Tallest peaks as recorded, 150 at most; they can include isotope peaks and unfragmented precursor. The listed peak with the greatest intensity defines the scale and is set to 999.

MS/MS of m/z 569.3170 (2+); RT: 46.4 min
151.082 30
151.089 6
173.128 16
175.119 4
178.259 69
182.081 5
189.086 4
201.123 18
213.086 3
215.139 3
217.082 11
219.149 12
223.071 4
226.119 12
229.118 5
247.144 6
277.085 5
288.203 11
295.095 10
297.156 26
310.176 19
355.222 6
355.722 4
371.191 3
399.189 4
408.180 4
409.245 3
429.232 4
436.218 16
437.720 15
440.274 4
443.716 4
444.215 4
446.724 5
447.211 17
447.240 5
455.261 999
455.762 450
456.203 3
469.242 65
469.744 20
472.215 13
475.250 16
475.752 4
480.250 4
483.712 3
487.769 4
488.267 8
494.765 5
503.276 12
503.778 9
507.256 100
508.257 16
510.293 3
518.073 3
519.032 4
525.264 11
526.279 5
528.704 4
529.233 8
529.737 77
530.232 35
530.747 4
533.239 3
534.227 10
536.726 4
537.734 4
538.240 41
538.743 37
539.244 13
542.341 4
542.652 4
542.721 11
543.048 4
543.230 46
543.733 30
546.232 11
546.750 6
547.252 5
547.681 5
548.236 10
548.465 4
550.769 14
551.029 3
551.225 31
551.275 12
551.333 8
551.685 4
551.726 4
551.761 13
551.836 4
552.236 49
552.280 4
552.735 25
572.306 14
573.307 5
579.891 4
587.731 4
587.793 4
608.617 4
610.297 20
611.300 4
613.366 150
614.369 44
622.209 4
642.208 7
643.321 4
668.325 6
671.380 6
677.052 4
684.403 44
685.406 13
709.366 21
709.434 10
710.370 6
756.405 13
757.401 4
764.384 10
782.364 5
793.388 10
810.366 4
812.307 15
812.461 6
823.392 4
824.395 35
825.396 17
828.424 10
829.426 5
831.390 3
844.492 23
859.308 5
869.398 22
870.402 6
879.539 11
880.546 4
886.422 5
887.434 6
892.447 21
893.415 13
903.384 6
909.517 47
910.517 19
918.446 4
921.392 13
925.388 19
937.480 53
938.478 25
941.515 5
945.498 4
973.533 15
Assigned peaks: y1 +R at 175.119, y2 +L at 288.203, y5 +PEV at 613.366, y6 +A at 684.403, y7 +Q at 812.461, y8 +P at 909.517, y8++ at 455.261, b2 +EV at 229.118, b5 +PQA at 525.264, b4-H2O at 436.218, b5-H2O at 507.256, b9-H2O at 945.498, a2 at 201.123, int(PQ) at 226.119, int(PQA) at 297.156, y8++ iso1 at 455.762, b5-H2O iso1 at 508.257, y5 iso1 at 614.369, y6 iso1 at 685.406, y8 iso1 at 910.517
Candidate sequences:
* EVPQAPEVLR, probability 90%
Modified residues: none
Calculated monoisotopic mass: 1136.6190 Da
Precursor mass error: +0.4 ppm
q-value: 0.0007
Precursor neutral mass: 1136.619 Da

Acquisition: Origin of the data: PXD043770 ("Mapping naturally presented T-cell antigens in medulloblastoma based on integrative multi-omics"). Organism(s): Homo sapiens. Experimental condition: material: brain tumor tissue; clinical group: medulloblastoma; extract: HLA class I immunoprecipitation (W6/32). Undigested sample; no protease applied. The mass spectrometer used was Orbitrap Fusion Lumos, with CID as the fragmentation method.